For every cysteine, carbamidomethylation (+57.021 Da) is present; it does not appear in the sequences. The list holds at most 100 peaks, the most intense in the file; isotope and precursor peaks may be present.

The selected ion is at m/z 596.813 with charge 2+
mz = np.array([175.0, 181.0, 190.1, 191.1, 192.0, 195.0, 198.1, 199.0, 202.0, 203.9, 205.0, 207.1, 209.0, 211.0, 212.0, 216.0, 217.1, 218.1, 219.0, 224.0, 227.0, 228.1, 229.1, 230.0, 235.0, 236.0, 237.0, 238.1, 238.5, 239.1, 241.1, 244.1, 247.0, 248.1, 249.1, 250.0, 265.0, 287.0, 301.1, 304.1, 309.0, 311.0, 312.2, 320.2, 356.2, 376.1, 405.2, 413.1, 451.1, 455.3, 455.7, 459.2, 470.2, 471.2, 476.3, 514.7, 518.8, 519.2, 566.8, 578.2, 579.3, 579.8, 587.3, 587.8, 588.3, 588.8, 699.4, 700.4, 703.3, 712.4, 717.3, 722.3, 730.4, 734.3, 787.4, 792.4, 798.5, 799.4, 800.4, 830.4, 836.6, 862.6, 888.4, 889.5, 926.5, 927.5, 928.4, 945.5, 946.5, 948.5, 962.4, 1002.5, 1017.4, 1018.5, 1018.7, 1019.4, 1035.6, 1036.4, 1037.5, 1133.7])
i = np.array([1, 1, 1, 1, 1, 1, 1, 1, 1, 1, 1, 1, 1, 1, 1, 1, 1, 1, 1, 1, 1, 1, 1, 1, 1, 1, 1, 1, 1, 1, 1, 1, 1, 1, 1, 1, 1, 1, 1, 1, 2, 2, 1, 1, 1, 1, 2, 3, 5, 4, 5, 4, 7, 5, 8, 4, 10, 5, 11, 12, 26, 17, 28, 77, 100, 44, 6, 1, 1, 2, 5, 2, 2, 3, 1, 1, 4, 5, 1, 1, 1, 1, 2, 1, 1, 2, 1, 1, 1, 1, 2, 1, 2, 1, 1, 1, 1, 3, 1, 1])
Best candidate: RYREQ[Deamidated]LGNR (prob. 90%)
Molecular formula: C49H81N19O16
Fragment ions:
b(3): 476.3
y(8)++: 518.8
b(4)-H2O: 587.3
parent-H2O++: 587.8
y(5): 588.3
y(6)-H2O: 699.4
y(6)-H2O 13C: 700.4
b(5): 734.3
y(8): 1036.4
y(8) 13C: 1037.5

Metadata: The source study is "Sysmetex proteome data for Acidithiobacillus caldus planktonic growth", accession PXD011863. The sample was sourced from Acidithiobacillus caldus. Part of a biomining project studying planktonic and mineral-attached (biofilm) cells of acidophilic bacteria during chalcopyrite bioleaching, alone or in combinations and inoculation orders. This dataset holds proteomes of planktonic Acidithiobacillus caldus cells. Experimental condition: material: planktonic cells. Proteins were digested with trypsin. The experiment used LTQ Orbitrap Elite as its mass spectrometer. Fragment tolerance: 0.5 m/z.